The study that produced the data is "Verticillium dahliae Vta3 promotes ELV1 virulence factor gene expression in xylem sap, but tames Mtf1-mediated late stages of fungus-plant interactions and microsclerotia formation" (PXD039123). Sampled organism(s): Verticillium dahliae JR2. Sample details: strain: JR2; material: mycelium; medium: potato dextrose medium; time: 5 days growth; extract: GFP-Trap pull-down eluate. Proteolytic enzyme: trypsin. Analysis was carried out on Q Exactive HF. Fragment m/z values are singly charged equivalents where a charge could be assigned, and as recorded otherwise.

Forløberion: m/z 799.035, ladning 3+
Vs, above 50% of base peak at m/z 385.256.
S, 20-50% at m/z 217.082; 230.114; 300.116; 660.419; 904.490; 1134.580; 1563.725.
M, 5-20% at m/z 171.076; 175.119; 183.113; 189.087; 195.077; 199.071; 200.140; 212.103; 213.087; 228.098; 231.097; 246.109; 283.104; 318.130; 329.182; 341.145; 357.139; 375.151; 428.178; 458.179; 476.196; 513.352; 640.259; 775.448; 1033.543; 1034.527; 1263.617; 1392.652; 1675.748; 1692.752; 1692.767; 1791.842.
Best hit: SASETQVEGNEETEEDFKPLR (99%)
Formula: C99H155N27O42; Matched intensity: 81%; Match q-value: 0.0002; Residues the ladder does not order: S1-S3, G9-E11, T13-E14, P19-L20
Peak labels:
y1 175.119
y3 385.256
y4 513.352
y5 660.419
y6 775.448
y7 904.490
y9 1134.580
y10 1263.617
y13 1563.725
y14 1692.767
y15 1791.842
b3 246.109
b4 375.151
b5 476.196
y14-NH3 1675.748
b3-H2O 228.098
b4-H2O 357.139
int(SE-CO) 189.087
int(SE-H2O) 199.071
int(TQ-H2O) 212.103
int(ET-H2O) 213.087
int(SE) 217.082
int(TQ) 230.114
int(ET) 231.097
int(SET) 318.130
int(TQV) 329.182